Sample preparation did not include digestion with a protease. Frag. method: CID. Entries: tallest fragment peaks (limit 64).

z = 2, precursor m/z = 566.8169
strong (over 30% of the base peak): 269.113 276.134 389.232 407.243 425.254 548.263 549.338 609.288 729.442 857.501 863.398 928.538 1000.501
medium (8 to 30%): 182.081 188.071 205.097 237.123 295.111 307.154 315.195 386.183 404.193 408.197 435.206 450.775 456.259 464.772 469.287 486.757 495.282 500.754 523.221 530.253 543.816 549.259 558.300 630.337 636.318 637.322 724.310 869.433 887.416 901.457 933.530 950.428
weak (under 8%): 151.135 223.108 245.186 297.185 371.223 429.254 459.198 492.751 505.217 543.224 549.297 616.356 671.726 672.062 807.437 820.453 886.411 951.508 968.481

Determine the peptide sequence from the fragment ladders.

Precursor: m/z 566.8169; charge: 2+; neutral mass: 1131.619 Da.

The y ladder begins at 19.018 (water plus a proton) and is read from the C-terminus:
y1 205.097: +186.079 = W
y2 276.134: +71.037 = A
y3 404.193: +128.059 = Q
y(n) 820.453: +416.260 = a stretch that the mass alone does not identify
y(n) 933.530: +113.077 = L/I
MH+ - last y ion: 199.10 = a gap that could be A + Q

From a start of one proton (1.007), the b ions read from the N-terminal end:
b(n) 469.287: +468.280 = a stretch that the mass alone does not identify
b(n) 616.356: +147.069 = F
b(n) 729.442: +113.086 = L/I
b(n) 857.501: +128.059 = Q
b(n) 928.538: +71.037 = A
Last b -> MH+ - H2O (whole peptide): 186.08 = W

Between the cleavages of b 469.287 and y 820.453, by the precursor mass: 156.11 = R

Sequence with mass gaps: <199.10>LRFLQAW. L is written for L/I.

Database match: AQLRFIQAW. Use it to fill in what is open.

The gap of 199.10 is AQ, calculated 199.096.
The whole peptide comes to 1131.619 Da, against 1131.619 measured.

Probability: 99%
What each peak is:
y1: 205.097
y2: 276.134
y3: 404.193
y6: 820.453
y7: 933.530
b4: 469.287
b5: 616.356
b6: 729.442
b7: 857.501
b7^2+: 429.254
b8: 928.538
b8^2+: 464.772
y3-H2O: 386.183
b8-NH3^2+: 456.259
p-NH3^2+: 558.300